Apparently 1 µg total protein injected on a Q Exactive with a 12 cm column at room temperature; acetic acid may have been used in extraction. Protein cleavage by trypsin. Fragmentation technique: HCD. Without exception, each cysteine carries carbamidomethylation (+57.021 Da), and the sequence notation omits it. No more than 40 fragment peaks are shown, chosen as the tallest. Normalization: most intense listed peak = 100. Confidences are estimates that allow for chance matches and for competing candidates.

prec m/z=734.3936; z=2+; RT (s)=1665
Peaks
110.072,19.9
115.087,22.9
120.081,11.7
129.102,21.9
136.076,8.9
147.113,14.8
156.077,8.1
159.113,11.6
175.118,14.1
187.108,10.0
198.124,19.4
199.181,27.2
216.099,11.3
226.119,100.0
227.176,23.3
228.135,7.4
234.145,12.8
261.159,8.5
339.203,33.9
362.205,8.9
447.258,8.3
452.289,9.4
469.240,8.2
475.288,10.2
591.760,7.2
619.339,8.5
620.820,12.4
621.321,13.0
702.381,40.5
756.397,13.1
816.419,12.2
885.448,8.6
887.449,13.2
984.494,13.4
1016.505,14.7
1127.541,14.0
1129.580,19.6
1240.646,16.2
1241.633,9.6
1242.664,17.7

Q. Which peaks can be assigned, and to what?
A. 129.10: y1-H2O, 147.11: y1, 159.11: internal VS-CO, 187.11: internal VS, 198.12: a2, 199.18: internal IL-CO, 216.10: internal TN, 226.12: b2, 227.18: internal IL, 234.15: y2, 339.20: b3, 447.26: y4, 452.29: b4, 469.24: internal PGTNV, 702.38: y7, 816.42: y8, 887.45: y9, 1016.51: y10, 1129.58: y11, 1242.66: y12

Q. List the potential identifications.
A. {"PQILEANPGTNVSK": 0.99}

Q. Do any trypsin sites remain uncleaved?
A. Zero missed sites.